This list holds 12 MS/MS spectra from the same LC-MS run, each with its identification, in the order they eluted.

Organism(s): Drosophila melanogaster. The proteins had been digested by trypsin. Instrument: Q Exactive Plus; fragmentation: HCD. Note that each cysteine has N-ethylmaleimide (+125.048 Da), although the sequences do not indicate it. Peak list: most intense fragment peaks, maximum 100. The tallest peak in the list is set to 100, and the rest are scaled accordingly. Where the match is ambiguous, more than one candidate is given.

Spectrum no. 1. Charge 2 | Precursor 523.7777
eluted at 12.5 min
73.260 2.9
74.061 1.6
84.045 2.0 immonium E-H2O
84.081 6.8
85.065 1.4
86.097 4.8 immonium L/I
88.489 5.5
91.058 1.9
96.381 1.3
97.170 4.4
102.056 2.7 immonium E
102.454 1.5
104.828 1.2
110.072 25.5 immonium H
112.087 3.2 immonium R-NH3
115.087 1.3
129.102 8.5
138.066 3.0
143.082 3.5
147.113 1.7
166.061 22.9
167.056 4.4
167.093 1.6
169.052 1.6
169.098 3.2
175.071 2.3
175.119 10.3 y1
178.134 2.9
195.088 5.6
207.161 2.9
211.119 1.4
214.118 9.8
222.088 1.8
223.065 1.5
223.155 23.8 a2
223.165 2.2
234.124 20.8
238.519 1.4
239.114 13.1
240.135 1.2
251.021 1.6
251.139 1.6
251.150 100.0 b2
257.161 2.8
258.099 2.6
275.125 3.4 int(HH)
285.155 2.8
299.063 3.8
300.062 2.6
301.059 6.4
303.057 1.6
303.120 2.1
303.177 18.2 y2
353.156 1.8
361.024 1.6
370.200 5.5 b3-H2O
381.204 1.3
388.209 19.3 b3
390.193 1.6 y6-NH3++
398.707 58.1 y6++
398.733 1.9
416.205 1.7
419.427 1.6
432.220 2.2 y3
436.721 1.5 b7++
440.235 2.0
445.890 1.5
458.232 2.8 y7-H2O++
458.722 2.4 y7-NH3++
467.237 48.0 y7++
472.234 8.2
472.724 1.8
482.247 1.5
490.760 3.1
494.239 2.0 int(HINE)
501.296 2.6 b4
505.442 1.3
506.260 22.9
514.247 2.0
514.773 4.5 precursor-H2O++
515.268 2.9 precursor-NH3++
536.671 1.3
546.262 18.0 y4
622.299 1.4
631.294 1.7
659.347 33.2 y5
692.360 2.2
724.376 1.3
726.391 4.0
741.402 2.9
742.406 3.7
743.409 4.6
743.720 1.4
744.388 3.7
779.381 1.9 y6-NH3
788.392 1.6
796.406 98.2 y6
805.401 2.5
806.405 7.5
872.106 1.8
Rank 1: LHHINEQR
Match confidence: 0.99
Next best: -
Bond coverage: 7 of 7

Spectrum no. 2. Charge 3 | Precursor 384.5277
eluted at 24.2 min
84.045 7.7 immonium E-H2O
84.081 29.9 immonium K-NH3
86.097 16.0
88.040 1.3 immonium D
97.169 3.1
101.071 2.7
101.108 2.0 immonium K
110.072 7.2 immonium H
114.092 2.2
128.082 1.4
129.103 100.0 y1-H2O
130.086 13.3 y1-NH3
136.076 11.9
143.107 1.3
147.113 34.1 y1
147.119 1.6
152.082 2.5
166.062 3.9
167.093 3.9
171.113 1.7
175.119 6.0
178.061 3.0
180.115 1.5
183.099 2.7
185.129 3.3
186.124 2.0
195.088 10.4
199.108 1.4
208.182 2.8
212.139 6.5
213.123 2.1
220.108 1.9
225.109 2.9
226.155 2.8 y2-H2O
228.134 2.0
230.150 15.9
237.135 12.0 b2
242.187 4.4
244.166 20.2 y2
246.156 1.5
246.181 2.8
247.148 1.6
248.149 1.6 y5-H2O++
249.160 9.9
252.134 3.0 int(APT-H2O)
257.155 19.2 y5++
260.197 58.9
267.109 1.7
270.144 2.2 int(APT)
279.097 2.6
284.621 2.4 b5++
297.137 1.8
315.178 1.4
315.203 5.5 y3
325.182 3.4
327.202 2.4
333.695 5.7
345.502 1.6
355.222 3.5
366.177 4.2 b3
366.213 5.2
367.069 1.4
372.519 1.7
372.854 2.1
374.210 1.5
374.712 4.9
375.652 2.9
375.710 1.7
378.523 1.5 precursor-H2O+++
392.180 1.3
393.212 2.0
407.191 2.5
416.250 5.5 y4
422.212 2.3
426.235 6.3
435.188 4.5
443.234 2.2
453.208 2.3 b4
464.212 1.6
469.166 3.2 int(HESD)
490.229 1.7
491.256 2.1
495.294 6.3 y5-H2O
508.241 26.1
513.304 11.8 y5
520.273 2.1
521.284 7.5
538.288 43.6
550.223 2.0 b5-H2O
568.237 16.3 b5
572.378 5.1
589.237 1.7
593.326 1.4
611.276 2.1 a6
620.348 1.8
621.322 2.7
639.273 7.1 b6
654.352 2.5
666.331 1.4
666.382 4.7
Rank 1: VHESDAPTAPK
Match confidence: 0.99
Next best: -
Bond coverage: 9 of 10

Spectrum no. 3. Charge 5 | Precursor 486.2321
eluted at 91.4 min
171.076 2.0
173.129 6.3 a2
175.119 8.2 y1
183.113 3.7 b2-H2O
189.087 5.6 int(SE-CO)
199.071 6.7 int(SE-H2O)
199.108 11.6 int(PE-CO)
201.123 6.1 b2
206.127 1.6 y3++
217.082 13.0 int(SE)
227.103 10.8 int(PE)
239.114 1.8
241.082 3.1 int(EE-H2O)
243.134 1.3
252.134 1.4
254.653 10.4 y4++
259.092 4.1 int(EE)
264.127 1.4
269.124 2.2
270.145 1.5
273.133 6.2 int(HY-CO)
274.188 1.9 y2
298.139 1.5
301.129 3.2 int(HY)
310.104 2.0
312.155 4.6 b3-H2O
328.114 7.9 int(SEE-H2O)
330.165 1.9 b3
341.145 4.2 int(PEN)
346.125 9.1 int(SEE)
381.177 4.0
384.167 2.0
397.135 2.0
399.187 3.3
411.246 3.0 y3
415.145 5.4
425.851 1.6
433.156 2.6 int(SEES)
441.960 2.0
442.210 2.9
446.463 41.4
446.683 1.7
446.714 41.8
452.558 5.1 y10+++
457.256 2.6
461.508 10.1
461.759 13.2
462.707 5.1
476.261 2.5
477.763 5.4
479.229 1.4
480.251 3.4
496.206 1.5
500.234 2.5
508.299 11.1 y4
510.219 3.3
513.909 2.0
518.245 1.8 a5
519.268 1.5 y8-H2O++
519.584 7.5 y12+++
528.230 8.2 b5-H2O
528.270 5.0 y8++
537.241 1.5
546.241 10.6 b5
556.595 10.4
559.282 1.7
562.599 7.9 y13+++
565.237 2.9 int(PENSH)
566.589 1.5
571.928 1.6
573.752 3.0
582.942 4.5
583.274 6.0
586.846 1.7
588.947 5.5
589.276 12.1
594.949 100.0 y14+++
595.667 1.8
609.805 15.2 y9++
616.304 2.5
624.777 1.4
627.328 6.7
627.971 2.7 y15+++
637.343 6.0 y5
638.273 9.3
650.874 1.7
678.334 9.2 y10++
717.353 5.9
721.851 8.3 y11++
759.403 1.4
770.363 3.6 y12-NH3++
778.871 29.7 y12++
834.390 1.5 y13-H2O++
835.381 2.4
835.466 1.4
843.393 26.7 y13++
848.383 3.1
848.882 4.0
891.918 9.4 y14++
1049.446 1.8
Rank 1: LSEESVPENSHYFRDEPHVR
Match confidence: 0.99
Next best: -
Bond coverage: 15 of 19

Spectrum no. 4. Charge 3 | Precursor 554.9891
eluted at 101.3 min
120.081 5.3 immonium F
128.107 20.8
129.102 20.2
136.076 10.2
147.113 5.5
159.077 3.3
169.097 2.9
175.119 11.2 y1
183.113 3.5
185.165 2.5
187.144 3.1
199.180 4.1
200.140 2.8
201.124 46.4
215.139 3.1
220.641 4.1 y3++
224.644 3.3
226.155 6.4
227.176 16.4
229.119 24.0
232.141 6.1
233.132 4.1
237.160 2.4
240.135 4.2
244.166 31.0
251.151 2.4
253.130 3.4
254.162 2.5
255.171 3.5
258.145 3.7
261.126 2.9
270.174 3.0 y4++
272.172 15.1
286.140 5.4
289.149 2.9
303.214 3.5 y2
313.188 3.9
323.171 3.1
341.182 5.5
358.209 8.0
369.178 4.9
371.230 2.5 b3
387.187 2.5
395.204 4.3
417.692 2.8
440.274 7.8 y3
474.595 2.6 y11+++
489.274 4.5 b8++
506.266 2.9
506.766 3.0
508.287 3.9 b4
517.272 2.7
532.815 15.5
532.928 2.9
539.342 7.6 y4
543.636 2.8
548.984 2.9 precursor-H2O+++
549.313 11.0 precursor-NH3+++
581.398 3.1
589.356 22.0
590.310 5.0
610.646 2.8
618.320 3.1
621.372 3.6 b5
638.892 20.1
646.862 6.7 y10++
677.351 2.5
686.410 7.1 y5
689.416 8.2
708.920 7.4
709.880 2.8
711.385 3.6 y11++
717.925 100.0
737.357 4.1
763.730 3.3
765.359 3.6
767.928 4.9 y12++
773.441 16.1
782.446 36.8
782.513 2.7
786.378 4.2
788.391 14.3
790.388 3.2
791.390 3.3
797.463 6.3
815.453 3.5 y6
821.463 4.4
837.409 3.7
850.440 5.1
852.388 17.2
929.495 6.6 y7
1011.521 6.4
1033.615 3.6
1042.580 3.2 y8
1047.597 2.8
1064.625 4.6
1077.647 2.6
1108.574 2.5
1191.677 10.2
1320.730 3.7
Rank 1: KLEHLINEFVHKR
Match confidence: 0.90
Next best: -
Bond coverage: 12 of 12
Likely co-fragmented peptide: VEGTVIPRPAATINPK [z=3] - 147.113 is y1 | 229.119 is b2 | 244.166 is y2 | 286.140 is b3 | 358.209 is y3 | 387.187 is b4 | 1064.625 is y10

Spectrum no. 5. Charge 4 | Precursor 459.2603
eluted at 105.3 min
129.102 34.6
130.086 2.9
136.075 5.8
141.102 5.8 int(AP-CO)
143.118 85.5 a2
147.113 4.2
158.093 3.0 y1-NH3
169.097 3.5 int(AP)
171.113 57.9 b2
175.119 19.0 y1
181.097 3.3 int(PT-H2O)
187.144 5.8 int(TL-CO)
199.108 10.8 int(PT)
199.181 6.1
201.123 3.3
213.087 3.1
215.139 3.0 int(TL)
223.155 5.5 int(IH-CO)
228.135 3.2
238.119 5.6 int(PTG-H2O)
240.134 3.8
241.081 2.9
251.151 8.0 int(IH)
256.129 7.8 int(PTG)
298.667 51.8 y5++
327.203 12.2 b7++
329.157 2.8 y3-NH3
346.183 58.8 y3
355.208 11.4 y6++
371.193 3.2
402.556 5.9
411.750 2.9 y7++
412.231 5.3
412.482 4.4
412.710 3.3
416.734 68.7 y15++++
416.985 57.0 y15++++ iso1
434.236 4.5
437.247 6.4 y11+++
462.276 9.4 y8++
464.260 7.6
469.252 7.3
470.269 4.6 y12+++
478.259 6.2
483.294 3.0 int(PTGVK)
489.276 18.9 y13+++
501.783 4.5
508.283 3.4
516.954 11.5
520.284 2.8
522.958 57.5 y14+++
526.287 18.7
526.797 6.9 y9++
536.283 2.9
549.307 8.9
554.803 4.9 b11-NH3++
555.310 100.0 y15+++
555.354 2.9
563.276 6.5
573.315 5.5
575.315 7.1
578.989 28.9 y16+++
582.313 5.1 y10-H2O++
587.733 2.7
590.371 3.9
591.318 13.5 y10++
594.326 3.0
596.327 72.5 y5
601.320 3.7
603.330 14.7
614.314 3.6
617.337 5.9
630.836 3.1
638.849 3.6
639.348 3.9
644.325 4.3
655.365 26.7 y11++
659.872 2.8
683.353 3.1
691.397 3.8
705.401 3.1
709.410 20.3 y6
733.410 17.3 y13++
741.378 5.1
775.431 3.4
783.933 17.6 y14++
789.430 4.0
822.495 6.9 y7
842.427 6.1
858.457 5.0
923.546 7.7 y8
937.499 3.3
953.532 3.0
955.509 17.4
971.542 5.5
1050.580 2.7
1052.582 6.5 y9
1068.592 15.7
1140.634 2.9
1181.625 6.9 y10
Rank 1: VAPTGVKEETLIHIGNR
Match confidence: 0.99
Next best: -
Bond coverage: 14 of 16
Likely co-fragmented peptide: EHGLVFMETSAR [z=3] - 434.236 is y4 | 536.283 is b5 | 563.276 is y5 | 683.353 is b6

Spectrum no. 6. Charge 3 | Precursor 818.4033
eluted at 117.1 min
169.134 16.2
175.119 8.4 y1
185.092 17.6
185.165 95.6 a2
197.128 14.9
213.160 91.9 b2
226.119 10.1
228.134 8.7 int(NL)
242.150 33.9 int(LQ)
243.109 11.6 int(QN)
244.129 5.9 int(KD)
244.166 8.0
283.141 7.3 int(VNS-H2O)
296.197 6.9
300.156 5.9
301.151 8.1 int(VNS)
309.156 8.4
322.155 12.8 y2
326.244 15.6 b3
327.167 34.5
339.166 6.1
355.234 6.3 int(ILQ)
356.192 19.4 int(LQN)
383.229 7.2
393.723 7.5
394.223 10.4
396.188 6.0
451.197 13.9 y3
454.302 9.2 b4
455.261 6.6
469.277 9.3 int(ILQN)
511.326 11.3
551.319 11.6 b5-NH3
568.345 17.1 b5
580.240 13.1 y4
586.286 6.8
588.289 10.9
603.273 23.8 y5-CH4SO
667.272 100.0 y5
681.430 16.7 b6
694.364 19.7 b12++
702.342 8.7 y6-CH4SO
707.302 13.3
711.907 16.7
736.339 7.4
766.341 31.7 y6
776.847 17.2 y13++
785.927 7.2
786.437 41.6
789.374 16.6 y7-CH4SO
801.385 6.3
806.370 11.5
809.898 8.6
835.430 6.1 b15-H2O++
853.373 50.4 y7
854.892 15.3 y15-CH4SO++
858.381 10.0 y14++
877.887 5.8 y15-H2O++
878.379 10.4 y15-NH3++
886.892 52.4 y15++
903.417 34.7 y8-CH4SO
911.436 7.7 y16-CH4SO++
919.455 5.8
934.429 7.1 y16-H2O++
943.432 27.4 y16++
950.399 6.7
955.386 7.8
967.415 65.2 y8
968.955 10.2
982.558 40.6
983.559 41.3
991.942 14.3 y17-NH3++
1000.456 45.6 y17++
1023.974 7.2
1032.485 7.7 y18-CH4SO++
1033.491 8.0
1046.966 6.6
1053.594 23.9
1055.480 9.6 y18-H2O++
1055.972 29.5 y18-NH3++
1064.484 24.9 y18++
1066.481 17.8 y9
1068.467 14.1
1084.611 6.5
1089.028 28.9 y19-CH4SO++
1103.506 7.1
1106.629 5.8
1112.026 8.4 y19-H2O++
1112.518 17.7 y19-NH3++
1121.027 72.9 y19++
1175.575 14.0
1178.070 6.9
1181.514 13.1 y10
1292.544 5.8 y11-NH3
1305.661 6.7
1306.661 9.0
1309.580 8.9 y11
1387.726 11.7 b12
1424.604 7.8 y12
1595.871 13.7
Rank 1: VILQNLGYKDQDVNSVSEEM(+15.99)R
Match confidence: 0.99
Next best: -
Bond coverage: 19 of 20

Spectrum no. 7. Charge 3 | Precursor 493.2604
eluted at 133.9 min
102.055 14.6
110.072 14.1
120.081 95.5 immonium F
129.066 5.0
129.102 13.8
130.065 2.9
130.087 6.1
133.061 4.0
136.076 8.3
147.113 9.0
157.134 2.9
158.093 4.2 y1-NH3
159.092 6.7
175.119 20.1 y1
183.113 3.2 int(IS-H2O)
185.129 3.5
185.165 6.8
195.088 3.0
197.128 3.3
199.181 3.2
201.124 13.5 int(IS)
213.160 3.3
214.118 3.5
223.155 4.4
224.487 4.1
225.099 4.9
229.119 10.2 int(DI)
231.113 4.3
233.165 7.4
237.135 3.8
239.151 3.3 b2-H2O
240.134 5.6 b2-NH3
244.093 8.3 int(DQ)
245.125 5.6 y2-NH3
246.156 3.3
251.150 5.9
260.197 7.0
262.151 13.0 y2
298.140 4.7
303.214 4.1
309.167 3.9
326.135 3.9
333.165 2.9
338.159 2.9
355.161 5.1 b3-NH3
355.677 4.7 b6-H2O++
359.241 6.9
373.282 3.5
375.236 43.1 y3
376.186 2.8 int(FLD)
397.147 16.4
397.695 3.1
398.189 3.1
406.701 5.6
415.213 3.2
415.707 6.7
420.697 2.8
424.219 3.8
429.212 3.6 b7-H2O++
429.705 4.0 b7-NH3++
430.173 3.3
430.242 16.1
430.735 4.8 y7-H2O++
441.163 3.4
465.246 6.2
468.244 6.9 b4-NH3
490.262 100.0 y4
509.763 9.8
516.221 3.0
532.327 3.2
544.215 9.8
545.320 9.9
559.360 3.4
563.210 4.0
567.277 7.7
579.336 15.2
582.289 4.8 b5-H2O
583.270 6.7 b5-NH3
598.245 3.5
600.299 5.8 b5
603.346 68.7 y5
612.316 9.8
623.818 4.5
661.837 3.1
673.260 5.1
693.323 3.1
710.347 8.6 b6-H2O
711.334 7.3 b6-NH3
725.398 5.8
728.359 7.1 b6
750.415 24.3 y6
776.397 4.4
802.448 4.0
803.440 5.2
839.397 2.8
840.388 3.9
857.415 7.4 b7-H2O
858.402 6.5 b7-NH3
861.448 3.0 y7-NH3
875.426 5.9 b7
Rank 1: QKDIDQFLDISR
Match confidence: 0.99
Next best: -
Bond coverage: 7 of 11
Likely co-fragmented peptide: HIVDFLLDSQSHPGLHR [z=4] - 251.150 is b2 | 465.246 is b4 | 579.336 is y5 | 612.316 is b5 | 725.398 is b6

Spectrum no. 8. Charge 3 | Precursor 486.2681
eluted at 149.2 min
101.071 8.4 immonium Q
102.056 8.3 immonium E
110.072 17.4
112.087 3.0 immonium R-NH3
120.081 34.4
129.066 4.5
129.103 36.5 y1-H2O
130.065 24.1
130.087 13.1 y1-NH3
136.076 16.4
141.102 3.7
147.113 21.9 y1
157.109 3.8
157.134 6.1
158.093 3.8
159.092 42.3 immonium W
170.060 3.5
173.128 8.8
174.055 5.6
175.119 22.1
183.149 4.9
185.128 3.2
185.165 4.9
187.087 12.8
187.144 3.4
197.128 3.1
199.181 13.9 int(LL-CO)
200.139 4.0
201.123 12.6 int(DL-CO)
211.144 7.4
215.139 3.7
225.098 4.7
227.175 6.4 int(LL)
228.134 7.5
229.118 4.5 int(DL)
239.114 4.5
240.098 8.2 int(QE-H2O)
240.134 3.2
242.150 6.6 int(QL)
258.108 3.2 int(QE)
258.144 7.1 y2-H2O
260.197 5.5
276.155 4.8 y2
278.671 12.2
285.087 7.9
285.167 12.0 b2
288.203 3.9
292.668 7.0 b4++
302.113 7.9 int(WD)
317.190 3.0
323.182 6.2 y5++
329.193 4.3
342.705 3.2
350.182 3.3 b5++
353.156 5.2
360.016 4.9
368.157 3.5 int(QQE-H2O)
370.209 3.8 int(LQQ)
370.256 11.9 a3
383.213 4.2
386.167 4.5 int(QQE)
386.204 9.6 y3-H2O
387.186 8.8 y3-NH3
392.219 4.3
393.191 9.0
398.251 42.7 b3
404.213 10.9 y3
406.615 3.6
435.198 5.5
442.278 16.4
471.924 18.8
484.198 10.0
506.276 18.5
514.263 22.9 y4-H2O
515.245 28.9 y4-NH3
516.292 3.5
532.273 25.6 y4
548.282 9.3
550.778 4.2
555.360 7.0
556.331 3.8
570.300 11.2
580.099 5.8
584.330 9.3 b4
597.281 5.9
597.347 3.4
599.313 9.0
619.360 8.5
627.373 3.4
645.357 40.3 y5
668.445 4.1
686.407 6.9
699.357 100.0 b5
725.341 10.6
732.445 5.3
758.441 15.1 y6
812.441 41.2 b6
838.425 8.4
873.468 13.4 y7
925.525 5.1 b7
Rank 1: RQLWDLLQQEK
Match confidence: 0.99
Next best: -
Bond coverage: 9 of 10

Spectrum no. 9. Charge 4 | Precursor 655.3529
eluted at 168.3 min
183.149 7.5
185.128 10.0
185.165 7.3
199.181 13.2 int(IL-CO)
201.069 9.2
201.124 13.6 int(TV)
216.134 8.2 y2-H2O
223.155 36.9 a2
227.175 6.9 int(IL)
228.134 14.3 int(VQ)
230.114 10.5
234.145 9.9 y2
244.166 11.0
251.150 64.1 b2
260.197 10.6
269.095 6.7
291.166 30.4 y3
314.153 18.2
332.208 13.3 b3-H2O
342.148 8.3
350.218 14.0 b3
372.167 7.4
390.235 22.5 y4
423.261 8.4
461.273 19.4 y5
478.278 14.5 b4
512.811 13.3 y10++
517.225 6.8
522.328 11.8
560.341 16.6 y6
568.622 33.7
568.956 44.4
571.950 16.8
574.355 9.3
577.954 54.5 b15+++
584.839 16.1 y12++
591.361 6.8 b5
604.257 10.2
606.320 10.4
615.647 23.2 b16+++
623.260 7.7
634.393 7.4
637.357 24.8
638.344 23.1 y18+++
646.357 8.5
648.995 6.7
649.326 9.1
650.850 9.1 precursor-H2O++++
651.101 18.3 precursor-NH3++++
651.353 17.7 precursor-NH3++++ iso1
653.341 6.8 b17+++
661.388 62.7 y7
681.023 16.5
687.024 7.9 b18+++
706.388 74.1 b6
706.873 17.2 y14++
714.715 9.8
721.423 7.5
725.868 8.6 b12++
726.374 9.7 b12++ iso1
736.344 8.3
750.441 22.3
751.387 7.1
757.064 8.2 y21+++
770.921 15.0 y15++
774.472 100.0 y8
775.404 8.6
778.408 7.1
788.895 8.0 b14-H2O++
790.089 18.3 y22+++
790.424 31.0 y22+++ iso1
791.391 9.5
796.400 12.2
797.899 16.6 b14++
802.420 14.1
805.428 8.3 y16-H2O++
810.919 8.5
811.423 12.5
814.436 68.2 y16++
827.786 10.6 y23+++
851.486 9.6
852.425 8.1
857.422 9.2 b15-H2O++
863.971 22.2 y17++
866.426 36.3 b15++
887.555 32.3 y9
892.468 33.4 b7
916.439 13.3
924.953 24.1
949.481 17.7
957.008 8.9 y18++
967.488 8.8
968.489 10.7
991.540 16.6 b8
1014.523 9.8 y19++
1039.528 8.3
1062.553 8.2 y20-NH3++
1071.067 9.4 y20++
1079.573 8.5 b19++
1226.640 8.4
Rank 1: HLVQLDWVSKEDGSHILTVAVGSK
Match confidence: 0.99
Next best: -
Bond coverage: 20 of 23

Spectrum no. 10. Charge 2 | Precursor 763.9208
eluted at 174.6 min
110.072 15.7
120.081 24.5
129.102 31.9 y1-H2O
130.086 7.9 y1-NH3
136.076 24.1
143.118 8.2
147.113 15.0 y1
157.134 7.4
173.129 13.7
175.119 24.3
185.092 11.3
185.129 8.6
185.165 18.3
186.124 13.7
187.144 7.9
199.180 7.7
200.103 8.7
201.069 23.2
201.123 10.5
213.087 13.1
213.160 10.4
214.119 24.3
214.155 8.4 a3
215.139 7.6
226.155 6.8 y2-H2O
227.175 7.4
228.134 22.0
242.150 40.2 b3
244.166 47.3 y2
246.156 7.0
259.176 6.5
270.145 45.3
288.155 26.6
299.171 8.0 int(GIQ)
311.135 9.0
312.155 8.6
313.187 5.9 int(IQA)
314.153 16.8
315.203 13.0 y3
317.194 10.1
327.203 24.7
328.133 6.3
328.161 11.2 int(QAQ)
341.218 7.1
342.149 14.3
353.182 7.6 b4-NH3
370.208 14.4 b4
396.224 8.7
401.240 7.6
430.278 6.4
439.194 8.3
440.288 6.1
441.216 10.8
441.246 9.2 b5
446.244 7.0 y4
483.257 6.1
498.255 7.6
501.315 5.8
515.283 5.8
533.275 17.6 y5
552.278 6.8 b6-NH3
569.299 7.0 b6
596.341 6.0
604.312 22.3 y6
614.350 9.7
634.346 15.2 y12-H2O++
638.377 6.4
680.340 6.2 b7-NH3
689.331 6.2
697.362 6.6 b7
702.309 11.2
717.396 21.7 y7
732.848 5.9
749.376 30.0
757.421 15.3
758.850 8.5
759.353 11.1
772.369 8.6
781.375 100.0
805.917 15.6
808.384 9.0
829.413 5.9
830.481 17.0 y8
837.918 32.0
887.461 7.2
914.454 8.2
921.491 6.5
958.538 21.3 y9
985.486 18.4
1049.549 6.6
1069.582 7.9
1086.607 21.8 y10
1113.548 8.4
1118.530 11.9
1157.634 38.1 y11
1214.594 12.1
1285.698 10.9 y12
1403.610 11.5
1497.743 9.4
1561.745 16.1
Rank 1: AGIQAQQLLASMAPK
Match confidence: 0.99
Next best: -
Bond coverage: 12 of 14

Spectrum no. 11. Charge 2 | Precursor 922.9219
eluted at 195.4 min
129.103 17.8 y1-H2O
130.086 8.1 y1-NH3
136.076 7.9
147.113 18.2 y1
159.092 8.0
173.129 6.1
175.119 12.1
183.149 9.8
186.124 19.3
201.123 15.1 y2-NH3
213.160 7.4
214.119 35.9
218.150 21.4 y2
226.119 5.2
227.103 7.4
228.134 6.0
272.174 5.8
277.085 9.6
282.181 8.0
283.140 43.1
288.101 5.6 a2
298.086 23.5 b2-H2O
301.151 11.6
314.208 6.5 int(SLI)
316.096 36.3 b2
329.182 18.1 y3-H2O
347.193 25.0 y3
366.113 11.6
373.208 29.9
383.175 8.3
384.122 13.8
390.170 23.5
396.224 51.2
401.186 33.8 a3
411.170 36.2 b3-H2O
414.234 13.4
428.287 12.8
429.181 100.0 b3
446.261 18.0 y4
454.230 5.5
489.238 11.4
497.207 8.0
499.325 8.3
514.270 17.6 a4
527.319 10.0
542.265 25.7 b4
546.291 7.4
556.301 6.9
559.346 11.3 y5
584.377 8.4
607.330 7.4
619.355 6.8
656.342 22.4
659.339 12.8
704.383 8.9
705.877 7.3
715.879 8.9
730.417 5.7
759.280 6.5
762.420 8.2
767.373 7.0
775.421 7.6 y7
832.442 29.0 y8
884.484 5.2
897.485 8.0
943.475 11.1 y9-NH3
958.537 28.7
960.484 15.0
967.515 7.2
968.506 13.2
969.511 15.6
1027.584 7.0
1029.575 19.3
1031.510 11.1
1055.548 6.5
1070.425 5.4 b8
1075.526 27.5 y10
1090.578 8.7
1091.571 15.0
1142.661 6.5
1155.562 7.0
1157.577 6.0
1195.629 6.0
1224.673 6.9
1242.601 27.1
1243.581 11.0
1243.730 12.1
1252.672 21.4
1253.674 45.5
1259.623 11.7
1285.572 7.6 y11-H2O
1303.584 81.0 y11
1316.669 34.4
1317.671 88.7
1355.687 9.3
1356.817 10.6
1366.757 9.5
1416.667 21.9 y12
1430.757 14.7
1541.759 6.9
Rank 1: CSLICDQGSELVEAK
Match confidence: 0.99
Next best: -
Bond coverage: 11 of 14

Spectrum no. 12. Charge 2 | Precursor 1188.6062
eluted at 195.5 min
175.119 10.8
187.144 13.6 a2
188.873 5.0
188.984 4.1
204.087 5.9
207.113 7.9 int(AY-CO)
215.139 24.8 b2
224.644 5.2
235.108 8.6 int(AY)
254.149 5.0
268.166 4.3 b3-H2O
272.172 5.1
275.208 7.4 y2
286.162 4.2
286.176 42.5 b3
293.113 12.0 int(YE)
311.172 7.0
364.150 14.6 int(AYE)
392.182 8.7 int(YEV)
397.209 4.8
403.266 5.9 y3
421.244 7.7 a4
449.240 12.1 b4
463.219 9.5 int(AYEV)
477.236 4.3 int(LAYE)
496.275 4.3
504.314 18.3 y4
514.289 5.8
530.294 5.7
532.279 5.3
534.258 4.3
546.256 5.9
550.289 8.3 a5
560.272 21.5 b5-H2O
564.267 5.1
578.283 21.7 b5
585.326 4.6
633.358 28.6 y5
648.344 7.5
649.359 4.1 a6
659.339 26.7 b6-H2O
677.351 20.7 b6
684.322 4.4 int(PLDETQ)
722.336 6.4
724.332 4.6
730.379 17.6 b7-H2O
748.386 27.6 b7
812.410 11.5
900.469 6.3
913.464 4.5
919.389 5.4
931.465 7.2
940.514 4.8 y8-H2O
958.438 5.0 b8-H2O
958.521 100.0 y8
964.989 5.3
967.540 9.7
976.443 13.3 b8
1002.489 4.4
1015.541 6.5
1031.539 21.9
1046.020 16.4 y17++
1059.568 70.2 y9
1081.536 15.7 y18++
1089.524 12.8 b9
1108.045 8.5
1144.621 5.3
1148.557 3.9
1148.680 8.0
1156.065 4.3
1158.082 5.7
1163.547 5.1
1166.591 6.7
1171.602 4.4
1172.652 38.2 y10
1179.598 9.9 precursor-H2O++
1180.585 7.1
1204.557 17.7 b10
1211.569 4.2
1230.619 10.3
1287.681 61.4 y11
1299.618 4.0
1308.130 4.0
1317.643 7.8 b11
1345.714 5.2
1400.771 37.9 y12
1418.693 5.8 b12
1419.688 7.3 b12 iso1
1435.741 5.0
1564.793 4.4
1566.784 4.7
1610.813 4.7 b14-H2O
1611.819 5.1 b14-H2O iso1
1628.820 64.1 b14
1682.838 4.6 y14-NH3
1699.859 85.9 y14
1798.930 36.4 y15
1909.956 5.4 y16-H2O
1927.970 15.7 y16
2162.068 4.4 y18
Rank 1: TLAYEVACLDITPLDETQKK
Match confidence: 0.99
Next best: -
Bond coverage: 16 of 19